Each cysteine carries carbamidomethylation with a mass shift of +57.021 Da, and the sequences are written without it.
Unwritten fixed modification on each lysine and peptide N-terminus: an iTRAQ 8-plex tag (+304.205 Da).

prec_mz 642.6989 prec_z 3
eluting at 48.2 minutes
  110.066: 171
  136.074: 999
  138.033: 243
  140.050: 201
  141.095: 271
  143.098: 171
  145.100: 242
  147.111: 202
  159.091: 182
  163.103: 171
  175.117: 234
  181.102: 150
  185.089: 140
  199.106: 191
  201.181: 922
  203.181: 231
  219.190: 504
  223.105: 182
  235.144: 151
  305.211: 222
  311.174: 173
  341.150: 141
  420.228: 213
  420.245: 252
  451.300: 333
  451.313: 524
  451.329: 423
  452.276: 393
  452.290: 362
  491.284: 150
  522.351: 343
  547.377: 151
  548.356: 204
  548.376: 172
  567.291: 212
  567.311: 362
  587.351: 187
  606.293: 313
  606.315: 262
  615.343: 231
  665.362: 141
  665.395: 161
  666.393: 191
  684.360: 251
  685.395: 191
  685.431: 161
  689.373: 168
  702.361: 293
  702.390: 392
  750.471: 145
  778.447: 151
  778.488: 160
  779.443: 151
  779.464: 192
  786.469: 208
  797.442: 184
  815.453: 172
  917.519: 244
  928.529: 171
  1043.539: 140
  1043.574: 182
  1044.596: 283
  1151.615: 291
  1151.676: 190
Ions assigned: 451.313 = y1 | 522.351 = y2 | 685.431 = y3 | 786.469 = y4 | 452.276 = b1 | 615.343 = b2 | 702.390 = b3 | 815.453 = b4 | 928.529 = b5 | 1043.574 = b6 | 684.360 = b3-H2O | 797.442 = b4-H2O | 587.351 = a2 | 136.074 = immonium Y | 305.211 = intact tag
Peptide call: FYSLLDPTYAK
Est. probability: 0.99
Monoisotopic mass: 1925.0760 Da
Intensity explained: 29%
Bonds covered: 10 of 10
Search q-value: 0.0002
Observed mass: 1925.075 Da
Residues the ladder does not order: none

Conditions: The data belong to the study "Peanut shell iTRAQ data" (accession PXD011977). Origin (species): Arachis hypogaea. Experimental condition: run type: fraction series; material: shell; extract: high-pH reversed-phase peptide fraction; itraq channels: mixed treatment conditions. Enzyme used for proteolysis: trypsin. The mass spectrometer was TripleTOF 5600.